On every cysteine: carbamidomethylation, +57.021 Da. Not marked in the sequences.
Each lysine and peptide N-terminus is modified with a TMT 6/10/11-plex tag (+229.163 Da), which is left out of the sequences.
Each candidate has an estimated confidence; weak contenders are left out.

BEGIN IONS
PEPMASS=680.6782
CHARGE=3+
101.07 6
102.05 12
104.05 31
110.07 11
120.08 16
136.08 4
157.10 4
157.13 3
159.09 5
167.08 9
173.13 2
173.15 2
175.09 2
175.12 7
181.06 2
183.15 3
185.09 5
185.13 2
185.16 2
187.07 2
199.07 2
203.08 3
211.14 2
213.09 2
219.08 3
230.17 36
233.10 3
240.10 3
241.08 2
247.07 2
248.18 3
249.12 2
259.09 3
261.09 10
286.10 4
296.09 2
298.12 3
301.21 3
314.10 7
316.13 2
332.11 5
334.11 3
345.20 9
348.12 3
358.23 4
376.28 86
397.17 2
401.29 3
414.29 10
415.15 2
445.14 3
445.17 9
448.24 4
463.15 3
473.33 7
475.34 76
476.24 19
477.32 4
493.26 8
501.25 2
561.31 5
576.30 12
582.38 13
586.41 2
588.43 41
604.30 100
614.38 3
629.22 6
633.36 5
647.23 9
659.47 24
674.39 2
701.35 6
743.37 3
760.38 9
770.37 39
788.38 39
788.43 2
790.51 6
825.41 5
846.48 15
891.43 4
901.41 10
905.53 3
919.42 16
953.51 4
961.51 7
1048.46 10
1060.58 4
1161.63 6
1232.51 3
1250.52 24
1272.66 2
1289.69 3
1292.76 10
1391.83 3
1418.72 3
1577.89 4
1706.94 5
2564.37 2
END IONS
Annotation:
  376.28 y1 +K
  475.34 y2 +V
  588.43 y3 +L
  659.47 y4 +A
  790.51 y5 +M
  905.53 y6 +D
  561.31 y8²⁺ +ES
  345.20 b1 +D
  476.24 b2 +M
  604.30 b3 +Q
  701.35 b4 +P
  788.38 b5 +S
  919.42 b6 +M
  1048.46 b7 +E
  1250.52 b9 +SD
  1418.72 y11-H2O
  770.37 b5-H2O
  901.41 b6-H2O
  1232.51 b9-H2O
  448.24 a2
  576.30 a3
  760.38 a5
  891.43 a6
  157.10 internal PS-CO
  157.13 internal AL-CO
  167.08 internal PS-H2O
  175.09 internal MA-CO
  185.09 internal PS
  185.13 internal AL
  203.08 internal MA
  219.08 internal SM
  233.10 internal ME-CO
  247.07 internal DM
  261.09 internal ME
  298.12 internal PSM-H2O
  314.10 internal ESD-H2O
  316.13 internal PSM
  332.11 internal ESD
  334.11 internal SDM
  348.12 internal SME
  445.17 internal PSME
  463.15 internal MESD
  647.23 internal PSMESD
  101.07 Imm-Q
  102.05 Imm-E
  104.05 Imm-M
  230.17 tag ion
Potential peptides:
1. DMQPSMESDMALVK (99%)
Molecular formula: C80[13C]8H148N18[15N]2O28S3
Monoisotopic mass: 2039.0143 Da
Precursor mass error: -0.8 ppm
Protein: Microtubule-associated protein 4 (MAP4, P27816)
Residues: 291-304
Species: Homo sapiens
Order not fixed by the main ion series: none

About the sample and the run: The sample was sourced from Homo sapiens. Recorded for this sample: material: esophageal biopsy; multiplexed: Barrett's esophagus, paired adjacent normal and non-Barrett's control biopsies. The proteins had been digested by trypsin. MS instrument: Q Exactive HF-X. Fragments with a clear isotope pattern were recalculated as singly charged ions.